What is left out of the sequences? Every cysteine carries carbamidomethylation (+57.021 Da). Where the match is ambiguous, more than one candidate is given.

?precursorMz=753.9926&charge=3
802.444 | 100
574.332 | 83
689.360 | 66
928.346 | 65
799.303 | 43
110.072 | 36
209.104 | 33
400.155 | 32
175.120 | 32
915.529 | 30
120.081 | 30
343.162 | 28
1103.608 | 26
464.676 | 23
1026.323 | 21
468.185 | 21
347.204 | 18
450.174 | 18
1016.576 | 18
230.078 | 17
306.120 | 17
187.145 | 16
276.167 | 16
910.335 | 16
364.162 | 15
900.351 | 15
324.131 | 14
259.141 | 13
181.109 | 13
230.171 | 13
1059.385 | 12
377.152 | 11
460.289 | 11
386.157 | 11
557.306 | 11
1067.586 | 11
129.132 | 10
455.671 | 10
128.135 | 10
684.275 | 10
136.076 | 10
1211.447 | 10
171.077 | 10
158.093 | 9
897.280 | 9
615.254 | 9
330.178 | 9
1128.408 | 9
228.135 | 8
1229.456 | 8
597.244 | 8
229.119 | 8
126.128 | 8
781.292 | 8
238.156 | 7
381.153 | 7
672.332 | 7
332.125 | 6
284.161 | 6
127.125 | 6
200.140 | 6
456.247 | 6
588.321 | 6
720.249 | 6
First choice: HADGSFS[Phospho]DEMSTILDNLATR, probability 95%
Chemical formula: C90H143N26O38PS
Residues the ladder does not order: H1-A2, S7-D8
Fragment ions:
y1	175.120
y2	276.167
y3	347.204
y4	460.289
y5	574.332
y6	689.360
y7	802.444
y8	915.529
y9	1016.576
y10	1103.608
b2	209.104
b3	324.131
b4	381.153
b5	468.185
b6	615.254
b8	897.280
b9	1026.323
y1-NH3	158.093
y2-NH3	259.141
y3-NH3	330.178
y5-NH3	557.306
y6-NH3	672.332
b3-H2O	306.120
b5-H2O	450.174
b6-H2O	597.244
b7-H3PO4	684.275
b8-H3PO4	799.303
b8-H3PO4++	400.155
b9-H3PO4	928.346
b9-H3PO4++	464.676
b10-H3PO4	1059.385
a2	181.109
internal-NL-CO	200.140
internal-NL	228.135
internal-LD	229.119
internal-DN	230.078
internal-LDN	343.162
internal-ILDN	456.247
immonium H	110.072
immonium F	120.081

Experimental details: The sample material stems from Mus musculus. Sample details: strain: C57BL/6J; material: pancreatic islets.